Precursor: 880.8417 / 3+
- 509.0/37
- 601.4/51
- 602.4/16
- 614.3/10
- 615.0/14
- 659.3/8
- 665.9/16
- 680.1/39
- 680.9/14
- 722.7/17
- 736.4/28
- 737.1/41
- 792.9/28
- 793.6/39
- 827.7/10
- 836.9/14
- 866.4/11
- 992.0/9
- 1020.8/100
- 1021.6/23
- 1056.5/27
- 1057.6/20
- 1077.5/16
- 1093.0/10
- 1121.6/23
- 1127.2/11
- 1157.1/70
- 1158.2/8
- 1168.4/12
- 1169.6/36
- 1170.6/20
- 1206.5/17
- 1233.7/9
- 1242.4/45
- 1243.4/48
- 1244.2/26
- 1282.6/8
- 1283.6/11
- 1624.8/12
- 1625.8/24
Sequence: [TMT6plex]-VAGMAK[TMT6plex]PNMIISVN[Ammonia-loss]GDLVTIR
Chance of being right: 0.70
Ions assigned:
1020.8 → b16^2
1157.1 → y20^2
601.4 → y5
680.1 → b9^2
509.0 → b6^2
1169.6 → y11
736.4 → b10^2
792.9 → b11^2
1056.5 → y10
1057.6 → y10+i
1170.6 → y11+i
602.4 → y5+i
1077.5 → b17^2
836.9 → b12^2
1624.8 → y15
614.3 → b8^2
827.7 → b12-18^2
1093.0 → y18^2
1233.7 → b20^2
992.0 → y16^2
1282.6 → y12
659.3 → b5

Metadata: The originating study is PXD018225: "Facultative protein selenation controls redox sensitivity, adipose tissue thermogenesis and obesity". organism=Mus musculus. The peptides come from proteins digested with trypsin. The spectra come from LTQ Orbitrap Velos, and fragmentation was by CID. Expect fragment mass errors of up to 0.5 m/z.